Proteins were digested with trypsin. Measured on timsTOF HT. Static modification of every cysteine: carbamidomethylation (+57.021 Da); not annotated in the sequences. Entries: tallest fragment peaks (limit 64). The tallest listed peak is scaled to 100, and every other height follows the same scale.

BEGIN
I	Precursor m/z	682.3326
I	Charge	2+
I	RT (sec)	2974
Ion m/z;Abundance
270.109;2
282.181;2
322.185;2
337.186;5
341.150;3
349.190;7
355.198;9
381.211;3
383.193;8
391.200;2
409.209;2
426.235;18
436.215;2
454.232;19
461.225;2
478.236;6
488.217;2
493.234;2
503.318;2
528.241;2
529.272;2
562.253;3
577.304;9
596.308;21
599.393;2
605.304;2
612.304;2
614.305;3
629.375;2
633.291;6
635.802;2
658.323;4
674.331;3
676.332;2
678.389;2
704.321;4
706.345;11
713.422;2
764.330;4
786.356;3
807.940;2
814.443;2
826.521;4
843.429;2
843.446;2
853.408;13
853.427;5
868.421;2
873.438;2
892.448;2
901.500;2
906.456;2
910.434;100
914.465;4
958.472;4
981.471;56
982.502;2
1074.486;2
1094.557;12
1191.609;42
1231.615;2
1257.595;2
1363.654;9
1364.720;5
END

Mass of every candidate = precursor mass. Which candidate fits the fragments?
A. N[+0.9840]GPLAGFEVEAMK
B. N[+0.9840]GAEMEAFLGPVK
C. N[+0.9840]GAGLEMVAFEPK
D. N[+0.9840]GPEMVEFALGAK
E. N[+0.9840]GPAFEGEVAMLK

N[+0.9840]GPLAGFEVEAMK, listed as A.

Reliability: firm, 98%
Explained peaks: {"y8": 910.434, "y9": 981.471, "y11": 1191.609, "y11²⁺": 596.308, "b5": 454.232, "a5": 426.235, "y7": 853.408, "y10": 1094.557, "y6": 706.345, "y5": 577.304, "prec": 1363.654, "a4": 355.198, "b4": 383.193, "y3": 349.190, "y4": 478.236, "b7": 658.323, "y12-NH3": 1231.615, "b9-H2O": 868.421, "b3": 270.109, "b5-H2O": 436.215, "int PLA": 282.181}